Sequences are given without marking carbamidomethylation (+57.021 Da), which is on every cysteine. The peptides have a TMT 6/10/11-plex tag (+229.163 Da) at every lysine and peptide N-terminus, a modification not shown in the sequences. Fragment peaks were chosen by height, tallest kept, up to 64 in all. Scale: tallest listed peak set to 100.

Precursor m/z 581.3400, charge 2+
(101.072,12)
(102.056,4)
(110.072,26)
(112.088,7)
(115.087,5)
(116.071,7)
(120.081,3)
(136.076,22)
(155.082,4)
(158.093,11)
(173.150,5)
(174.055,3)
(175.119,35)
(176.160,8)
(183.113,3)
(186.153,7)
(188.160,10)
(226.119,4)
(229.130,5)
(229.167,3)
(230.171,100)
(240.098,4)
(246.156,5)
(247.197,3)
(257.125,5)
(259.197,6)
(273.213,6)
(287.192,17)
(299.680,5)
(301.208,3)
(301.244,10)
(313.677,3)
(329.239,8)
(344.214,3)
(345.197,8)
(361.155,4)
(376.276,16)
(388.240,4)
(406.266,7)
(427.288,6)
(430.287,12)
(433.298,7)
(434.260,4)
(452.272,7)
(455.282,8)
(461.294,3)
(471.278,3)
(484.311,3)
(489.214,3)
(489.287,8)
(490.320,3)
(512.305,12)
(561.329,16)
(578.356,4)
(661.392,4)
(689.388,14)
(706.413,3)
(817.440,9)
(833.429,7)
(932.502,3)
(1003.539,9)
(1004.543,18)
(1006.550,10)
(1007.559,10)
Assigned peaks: 101.07 = Q immonium, 112.09 = R-NH3 immonium, 158.09 = y1-NH3+, 175.12 = y1+, 229.13 = y2-NH3+, 230.17 = intact tag, 246.16 = y2+, 301.24 = a1+, 329.24 = b1+, 361.16 = int TMQ, 430.29 = b2+, 489.21 = int TMQQ, 561.33 = b3+, 661.39 = a4+, 689.39 = b4+, 817.44 = b5+, 833.43 = y7+
Candidate sequences:
  VTMQQVAR (90%)
Calculated mass: 1160.6539 Da | Mass error: +10.0 ppm | Backbone bonds with an ion: 7 of 7 | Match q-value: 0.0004 | Protein's organism: Mus musculus | Observed mass: 1160.665 Da | Order not shown by the fragments: none

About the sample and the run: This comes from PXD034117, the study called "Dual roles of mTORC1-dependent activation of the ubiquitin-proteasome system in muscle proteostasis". Organism of origin: Mus musculus. Conditions of this sample: material: skeletal muscle. The enzyme used for digestion was trypsin. Analysis was carried out on Q Exactive HF.